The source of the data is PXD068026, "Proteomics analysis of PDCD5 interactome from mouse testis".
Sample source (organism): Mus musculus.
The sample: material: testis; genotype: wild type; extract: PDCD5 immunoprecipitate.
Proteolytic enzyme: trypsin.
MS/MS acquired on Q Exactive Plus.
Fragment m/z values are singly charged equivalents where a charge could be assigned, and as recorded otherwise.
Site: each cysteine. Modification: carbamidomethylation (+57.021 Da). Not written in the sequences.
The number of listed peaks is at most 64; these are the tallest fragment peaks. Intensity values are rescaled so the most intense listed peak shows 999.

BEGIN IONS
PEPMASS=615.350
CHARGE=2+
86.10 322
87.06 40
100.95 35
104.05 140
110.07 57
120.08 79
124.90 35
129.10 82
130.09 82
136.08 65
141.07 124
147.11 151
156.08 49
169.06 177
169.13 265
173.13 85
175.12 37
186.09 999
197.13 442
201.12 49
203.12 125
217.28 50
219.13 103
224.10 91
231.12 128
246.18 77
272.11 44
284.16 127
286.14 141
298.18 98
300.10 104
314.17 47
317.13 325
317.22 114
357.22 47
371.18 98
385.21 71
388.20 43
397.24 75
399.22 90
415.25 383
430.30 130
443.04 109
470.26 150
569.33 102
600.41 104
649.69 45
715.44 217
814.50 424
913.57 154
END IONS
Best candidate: ANMVVDAVLAVK [99%]
Chemical formula: C54H96N14O16S
Monoisotopic mass: 1228.6849 Da
Bond coverage: 9 of 11
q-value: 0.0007
Protein match: T-complex protein 1 subunit alpha (Tcp1, P11983)
Location: 169-180
Taxon: Mus musculus
Order not fixed by the main ion series: A1-N2, A7-V8
Annotated peaks:
186.09	b2
814.50	y8
317.13	b3
86.10	immonium L/I
715.44	y7
169.06	b2-NH3
913.57	y9
147.11	y1
286.14	VDA internal
104.05	immonium M
430.30	y4
231.12	MV internal
203.12	MV-CO internal
317.22	y3
300.10	b3-NH3
600.41	y6
399.22	DAVL internal
130.09	y1-NH3
129.10	y1-H2O
246.18	y2
385.21	VVDA internal
314.17	VVD internal
87.06	immonium N